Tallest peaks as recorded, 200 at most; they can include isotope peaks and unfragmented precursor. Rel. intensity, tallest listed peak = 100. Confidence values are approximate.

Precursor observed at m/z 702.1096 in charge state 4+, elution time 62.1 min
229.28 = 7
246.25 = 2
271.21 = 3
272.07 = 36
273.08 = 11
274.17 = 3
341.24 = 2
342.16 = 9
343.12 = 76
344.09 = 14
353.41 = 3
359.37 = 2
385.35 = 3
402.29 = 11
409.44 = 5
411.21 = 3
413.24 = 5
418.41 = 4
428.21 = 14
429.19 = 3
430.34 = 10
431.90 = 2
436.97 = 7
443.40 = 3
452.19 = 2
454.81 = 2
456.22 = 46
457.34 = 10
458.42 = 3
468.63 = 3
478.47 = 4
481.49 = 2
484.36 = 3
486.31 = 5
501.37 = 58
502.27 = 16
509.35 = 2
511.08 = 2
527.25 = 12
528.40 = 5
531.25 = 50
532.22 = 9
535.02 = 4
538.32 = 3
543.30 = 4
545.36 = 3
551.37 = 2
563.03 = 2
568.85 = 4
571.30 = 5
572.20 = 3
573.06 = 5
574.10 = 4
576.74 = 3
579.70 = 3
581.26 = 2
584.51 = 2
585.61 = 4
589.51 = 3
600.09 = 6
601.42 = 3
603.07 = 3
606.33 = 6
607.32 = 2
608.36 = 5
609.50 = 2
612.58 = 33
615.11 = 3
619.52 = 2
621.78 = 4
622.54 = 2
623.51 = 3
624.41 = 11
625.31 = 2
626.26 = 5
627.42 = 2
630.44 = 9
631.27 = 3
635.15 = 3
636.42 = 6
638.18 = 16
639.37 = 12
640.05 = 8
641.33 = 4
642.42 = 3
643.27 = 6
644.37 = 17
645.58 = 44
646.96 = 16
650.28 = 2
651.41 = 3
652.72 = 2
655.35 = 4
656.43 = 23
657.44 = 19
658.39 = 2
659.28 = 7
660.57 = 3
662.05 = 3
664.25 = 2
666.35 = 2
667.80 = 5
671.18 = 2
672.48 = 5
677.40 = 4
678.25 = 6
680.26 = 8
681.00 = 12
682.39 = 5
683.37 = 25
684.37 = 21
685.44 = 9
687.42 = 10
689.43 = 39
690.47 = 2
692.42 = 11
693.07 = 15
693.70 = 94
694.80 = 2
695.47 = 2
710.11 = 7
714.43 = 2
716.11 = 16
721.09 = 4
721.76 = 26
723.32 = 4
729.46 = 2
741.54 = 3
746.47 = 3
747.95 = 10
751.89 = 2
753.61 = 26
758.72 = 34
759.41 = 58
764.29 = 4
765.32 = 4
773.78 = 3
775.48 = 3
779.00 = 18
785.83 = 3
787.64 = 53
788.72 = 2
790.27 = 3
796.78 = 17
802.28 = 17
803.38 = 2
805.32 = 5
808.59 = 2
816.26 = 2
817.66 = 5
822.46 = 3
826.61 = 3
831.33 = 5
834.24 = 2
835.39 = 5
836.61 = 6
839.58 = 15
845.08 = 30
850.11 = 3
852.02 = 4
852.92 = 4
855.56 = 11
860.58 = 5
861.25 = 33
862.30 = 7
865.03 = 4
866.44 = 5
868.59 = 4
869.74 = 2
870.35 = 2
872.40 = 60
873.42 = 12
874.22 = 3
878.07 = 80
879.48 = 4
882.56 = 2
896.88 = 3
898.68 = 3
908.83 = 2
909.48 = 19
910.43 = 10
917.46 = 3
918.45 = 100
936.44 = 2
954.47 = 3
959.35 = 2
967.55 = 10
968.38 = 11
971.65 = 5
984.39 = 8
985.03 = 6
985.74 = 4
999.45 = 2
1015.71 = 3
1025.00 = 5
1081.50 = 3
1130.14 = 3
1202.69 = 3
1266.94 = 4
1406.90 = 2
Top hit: QLLDHAAEHGYGIPAFNVNNLEQVR
ID confidence: 99%
PTMs: none
Formula: C124H189N37O38
Calculated mass: 2804.3994 Da
Precursor error: +3.5 ppm
Intensity explained: 28%
Bonds covered: 11 of 24
Protein match: Fructose-1,6-bisphosphate aldolase (BAE27_14750, A0A1E7YIX5)
Protein positions: 8-32
Taxon: Acidithiobacillus caldus
Precursor neutral mass: 2804.409 Da
Fragment ions: y3 (402.29), y4 (531.25), y4 13C (532.22), b17^3+ (612.58), y5 (644.37), b18^3+ (645.58), b12^2+ (646.96), b6 (678.25), b21^3+ (759.41), b15^2+ (787.64), b22^3+ (802.28), b23^3+ (845.08), y23^3+ or y7-NH3 (855.56), b16^2+ (861.25), y7 (872.40), y7 13C (873.42), b24^3+ (878.07), b18^2+ (967.55)

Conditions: The material is from Acidithiobacillus caldus. The sample: strain: DSM 8584; genome: GCF_000175575.2; setting: axenic continuous culture, 38 °C; medium: Mackintosh basal salt medium with 5 mM potassium tetrathionate, pH 2.0. The digestion used trypsin. Fragmentation: CID; instrument: LTQ Orbitrap Elite. The fragment scans are low resolution (about ±0.5 m/z).